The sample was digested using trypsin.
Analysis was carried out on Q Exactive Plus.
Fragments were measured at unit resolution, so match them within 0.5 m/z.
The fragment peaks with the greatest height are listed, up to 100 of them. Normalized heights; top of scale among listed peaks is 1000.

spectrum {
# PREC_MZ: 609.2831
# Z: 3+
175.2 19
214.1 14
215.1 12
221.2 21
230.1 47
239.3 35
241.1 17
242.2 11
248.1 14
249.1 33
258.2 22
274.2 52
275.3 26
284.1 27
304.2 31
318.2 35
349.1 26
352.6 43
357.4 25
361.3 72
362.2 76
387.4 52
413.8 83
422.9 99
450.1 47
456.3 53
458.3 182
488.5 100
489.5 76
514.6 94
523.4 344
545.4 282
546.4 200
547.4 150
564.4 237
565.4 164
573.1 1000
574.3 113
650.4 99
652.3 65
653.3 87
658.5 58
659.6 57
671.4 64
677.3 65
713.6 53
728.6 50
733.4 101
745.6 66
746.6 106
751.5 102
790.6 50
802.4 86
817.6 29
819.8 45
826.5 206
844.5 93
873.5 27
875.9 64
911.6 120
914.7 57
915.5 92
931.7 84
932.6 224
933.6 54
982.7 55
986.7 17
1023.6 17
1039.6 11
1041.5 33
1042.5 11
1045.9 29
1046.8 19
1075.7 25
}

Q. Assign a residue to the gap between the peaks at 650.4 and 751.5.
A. Peak-to-peak difference 101.1; matches threonine (T), residue mass 101.0.

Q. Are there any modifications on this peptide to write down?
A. Affirmative: oxidation on M1, carbamidomethylation on C9 and carbamidomethylation on C12.

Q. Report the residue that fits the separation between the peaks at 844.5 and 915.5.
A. It works out to 71.0, which fits alanine (A) (residue mass 71.0).

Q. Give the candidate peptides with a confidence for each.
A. M[+15.9949]RVNITLAC[+57.0215]TEC[+57.0215]GER
Confidence: firm, 99%

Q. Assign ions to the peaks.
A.
361.3: y3+
422.9: b7++
456.3: y7++
458.3: b8++
650.4: y5+
653.3: b11++
733.4: b12++ or y6-H2O+
751.5: y6+
826.5: b14++ or b7-H2O+
844.5: b7+
911.6: y7+
915.5: b8+
982.7: y8+
1075.7: b9+

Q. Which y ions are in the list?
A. y3, y5, y6, y7 and y8.

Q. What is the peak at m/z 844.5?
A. Ion: b7+. m/z: 844.5. Corresponds to the first 7 residues (MRVNITL), charge 1+.

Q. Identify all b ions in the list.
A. b7, b8, b9 and b11.